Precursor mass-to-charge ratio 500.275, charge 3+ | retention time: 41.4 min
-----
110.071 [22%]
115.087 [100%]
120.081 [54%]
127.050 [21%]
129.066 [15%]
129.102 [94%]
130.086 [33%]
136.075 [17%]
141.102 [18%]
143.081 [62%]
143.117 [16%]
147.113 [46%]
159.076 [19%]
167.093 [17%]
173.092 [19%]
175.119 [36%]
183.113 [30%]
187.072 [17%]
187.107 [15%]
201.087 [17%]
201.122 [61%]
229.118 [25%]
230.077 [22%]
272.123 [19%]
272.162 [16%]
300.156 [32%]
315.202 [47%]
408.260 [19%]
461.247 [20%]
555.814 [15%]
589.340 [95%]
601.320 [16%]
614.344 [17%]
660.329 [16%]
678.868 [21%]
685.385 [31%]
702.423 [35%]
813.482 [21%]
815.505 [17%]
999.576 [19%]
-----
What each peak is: 115.087 a(2)+, 129.102 y(1)-H2O+, 130.086 y(1)-NH3+, 143.081 b(2)+, 147.113 y(1)+, 201.122 y(2)-NH3+, 272.123 b(3)+, 300.156 internal AEV, 315.202 y(3)+, 555.814 y(10)-H2O++, 614.344 y(11)++, 678.868 y(12)++, 685.385 y(6)+, 813.482 y(7)+, 999.576 y(9)+
ID: AAEVESVKEQLPAK
Probability: 0.99
Formula: C65H111N17O23; Matched intensity: 50%; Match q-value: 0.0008; Protein: Microtubule-associated protein 4 (Map4, P27546); Residues: 226-239; Neutral mass: 1497.803 Da; Residues the ladder does not order: V4-E5, S6-V7, E9-L11, P12-A13

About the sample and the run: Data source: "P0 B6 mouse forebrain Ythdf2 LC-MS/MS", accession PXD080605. Species: Mus musculus. Sample conditions: strain: C57BL/6; material: forebrain; time: postnatal day 0; genotype: Mettl14 conditional knockout (Nestin-Cre); treatment: Ythdf2 antibody pull-down; extract: co-immunoprecipitation, in-gel digest. The proteins had been digested by trypsin. The peptide ions were fragmented by HCD; the mass spectrometer was Q Exactive Plus.